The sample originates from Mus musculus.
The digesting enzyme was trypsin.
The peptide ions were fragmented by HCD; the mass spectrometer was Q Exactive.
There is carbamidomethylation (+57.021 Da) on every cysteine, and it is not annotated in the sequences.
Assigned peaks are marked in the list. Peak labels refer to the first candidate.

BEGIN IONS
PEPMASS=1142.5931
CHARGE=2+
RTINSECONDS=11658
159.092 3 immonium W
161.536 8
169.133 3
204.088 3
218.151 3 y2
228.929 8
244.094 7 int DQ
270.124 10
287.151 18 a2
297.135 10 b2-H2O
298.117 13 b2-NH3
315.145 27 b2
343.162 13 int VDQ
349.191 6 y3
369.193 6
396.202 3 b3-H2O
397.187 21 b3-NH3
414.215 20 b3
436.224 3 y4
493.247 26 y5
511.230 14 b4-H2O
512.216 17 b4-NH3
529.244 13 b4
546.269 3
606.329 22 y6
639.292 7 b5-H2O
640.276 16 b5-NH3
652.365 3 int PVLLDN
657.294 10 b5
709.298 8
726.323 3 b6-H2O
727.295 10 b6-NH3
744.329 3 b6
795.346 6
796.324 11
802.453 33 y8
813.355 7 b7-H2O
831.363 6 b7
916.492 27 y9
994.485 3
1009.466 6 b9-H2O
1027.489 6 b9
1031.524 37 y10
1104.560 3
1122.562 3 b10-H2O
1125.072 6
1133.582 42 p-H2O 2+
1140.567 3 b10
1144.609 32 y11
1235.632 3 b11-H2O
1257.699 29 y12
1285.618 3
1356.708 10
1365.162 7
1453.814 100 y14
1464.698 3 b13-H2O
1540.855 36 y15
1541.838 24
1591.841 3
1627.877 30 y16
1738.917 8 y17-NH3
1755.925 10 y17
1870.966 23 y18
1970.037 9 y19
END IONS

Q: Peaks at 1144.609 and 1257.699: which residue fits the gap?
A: The separation is 113.090, consistent with leucine or isoleucine (L/I) at residue mass 113.084.

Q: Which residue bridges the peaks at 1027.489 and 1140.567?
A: A gap of 113.078 fits leucine or isoleucine (L/I), residue mass 113.084.

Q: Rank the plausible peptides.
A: QWVDQSSPVLLDNPVLGSMAK
How sure: 0.90

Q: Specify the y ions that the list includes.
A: y2, y3, y4, y5, y6, y8, y9, y10, y11, y12, y14, y15, y16, y17, y18 and y19.